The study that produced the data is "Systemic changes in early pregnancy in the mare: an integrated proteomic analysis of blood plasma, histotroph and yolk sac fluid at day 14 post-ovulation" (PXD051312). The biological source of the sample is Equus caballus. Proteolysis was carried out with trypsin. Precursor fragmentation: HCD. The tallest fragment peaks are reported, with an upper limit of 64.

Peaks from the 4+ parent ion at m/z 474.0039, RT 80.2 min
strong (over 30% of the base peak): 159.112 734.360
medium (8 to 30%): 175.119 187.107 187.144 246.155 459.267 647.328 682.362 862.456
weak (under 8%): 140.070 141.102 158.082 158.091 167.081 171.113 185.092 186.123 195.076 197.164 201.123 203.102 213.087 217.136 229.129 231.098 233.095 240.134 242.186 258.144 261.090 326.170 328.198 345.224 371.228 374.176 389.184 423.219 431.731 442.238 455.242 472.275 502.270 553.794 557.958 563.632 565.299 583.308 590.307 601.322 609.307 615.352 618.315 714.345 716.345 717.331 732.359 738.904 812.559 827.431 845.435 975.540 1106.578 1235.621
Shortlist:
1. SVETLKEMIKSGMNVAR 0.99
PTMs: none; Molecular formula: C79H141N23O26S2; Precursor error: +0.3 ppm; Matched intensity: 83%; Taxon: Equus caballus; Measured neutral mass: 1891.986 Da
Labelled peaks: 175.119 is y1+ +R; 246.155 is y2+ +A; 345.224 is y3+ +V; 459.267 is y4+ +N; 590.307 is y5+ +M; 647.328 is y6+ +G; 734.360 is y7+ +S; 862.456 is y8+ +K; 431.731 is y8++; 975.540 is y9+ +I; 1106.578 is y10+ +M; 553.794 is y10++; 1235.621 is y11+ +E; 618.315 is y11++; 682.362 is y12++ +K; 455.242 is y12+++; 738.904 is y13++ +L; 187.107 is b2+ +SV; 158.091 is y1-NH3+; 229.129 is y2-NH3+; 328.198 is y3-NH3+; 442.238 is y4-NH3+; 716.345 is y7-H2O+; 717.331 is y7-NH3+; 845.435 is y8-NH3+; 423.219 is y8-NH3++; 609.307 is y11-H2O++; 159.112 is a2+; 171.113 is internal VA; 203.102 is internal ET-CO; 213.087 is internal ET-H2O; 231.098 is internal ET; 233.095 is internal EM-CO; 240.134 is internal KE-H2O; 242.186 is internal LK; 258.144 is internal KE; 261.090 is internal EM; 371.228 is internal LKE; 374.176 is internal EMI; 389.184 is internal KEM; 472.275 is internal ETLK; 502.270 is internal LKEM